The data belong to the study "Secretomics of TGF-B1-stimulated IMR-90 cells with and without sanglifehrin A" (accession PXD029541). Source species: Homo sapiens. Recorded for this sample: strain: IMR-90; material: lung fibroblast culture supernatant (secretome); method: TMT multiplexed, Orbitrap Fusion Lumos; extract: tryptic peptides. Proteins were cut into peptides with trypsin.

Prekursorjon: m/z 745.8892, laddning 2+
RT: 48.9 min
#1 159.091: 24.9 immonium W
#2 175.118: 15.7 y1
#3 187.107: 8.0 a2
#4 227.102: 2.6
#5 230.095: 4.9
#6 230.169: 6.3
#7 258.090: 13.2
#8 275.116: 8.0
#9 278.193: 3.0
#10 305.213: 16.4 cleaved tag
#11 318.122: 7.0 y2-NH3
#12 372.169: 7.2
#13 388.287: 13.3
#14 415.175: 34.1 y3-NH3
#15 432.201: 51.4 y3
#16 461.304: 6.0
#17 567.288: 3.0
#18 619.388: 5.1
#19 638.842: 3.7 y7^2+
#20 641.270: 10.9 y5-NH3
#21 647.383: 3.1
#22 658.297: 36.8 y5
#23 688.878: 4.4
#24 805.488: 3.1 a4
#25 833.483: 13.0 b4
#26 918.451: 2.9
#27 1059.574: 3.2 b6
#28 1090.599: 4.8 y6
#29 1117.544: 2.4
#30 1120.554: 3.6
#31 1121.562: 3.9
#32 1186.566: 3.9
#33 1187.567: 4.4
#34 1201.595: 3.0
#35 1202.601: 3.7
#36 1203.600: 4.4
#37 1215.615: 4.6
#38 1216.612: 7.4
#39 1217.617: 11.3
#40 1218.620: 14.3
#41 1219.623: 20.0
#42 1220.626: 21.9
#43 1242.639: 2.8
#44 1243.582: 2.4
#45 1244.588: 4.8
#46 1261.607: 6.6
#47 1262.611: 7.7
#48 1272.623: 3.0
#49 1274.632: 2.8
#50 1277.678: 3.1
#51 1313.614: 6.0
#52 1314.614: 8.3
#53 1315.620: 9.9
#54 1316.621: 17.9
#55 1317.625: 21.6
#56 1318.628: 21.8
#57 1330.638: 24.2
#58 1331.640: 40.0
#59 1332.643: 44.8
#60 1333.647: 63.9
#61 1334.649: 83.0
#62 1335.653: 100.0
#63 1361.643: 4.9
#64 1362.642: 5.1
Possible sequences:
  DVWK(+304.21)PEPC(+57.02)R, probability 0.99
Modified residues: a TMTpro tag on K4 and carbamidomethylation on C8
Molecular formula: C60[13C]7H104N16[15N]2O18S
Theoretical neutral mass: 1489.7672 Da
Error: -2.3 ppm
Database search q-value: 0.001
Measured neutral mass: 1489.764 Da
Residues whose order the peaks leave open: D1-V2, P5-E6, P7-C8